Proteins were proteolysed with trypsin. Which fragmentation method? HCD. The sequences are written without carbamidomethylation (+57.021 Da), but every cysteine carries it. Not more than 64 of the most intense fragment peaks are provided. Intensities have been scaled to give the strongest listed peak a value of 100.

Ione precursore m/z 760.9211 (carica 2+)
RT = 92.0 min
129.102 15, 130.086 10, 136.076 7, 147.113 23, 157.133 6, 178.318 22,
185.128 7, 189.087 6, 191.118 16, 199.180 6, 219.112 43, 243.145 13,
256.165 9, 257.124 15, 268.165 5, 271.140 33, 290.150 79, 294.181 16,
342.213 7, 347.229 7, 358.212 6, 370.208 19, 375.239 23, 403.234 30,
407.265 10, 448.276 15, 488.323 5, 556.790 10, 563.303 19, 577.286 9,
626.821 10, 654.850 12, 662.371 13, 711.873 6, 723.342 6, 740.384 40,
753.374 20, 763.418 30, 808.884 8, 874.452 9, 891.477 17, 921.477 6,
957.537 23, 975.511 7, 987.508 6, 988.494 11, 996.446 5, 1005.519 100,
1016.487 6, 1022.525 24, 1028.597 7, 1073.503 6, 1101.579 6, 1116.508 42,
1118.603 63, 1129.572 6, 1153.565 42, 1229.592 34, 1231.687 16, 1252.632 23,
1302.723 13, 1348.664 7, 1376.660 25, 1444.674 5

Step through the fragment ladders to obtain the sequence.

Precursor neutral mass is 1519.828 Da (m/z 760.9211, charge state 2+).

y series, C-terminal end first, starting from the mass of water plus a proton (19.018):
y1 147.113: +128.095 = K
y3 347.229: +200.116 = a gap, perhaps L/I + S, or T + V
y4 448.276: +101.047 = T
y5 563.303: +115.027 = D
y6 662.371: +99.068 = V
y7 763.418: +101.047 = T
y8 891.477: +128.059 = Q
y9 1005.519: +114.042 = N
y10 1118.603: +113.084 = L/I
y11 1231.687: +113.084 = L/I
y12 1302.723: +71.036 = A
MH+ exceeds the last y ion by 218.11, corresponding to a gap, perhaps A + F

From the N-terminus, the b series, with one proton (1.007) as its origin:
b2 219.112: +218.105 = a gap, perhaps A + F
b3 290.150: +71.038 = A
b4 403.234: +113.084 = L/I

Sequence with mass gaps: <218.105>ALLNQTVDT<200.116>K. Each L may be isoleucine.

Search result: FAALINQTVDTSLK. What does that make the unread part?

FA weighs 218.106, for the gap of 218.105.
SL weighs 200.116, for the gap of 200.116.
Peptide mass: 1519.825 Da (calculated).

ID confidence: 99%
Ions assigned: 129.102 [y1-H2O+] | 130.086 [y1-NH3+] | 147.113 [y1+] | 157.133 [internal AL-CO] | 185.128 [internal AL] | 189.087 [internal TS] | 191.118 [a2+] | 219.112 [b2+] | 256.165 [internal AAL] | 290.150 [b3+] | 347.229 [y3+] | 375.239 [a4+] | 403.234 [b4+] | 448.276 [y4+] | 563.303 [y5+] | 662.371 [y6+] | 763.418 [y7+] | 874.452 [y8-NH3+] | 891.477 [y8+] | 987.508 [y9-H2O+] | 988.494 [y9-NH3+] | 1005.519 [y9+] | 1101.579 [y10-NH3+] | 1118.603 [y10+] | 1231.687 [y11+] | 1302.723 [y12+]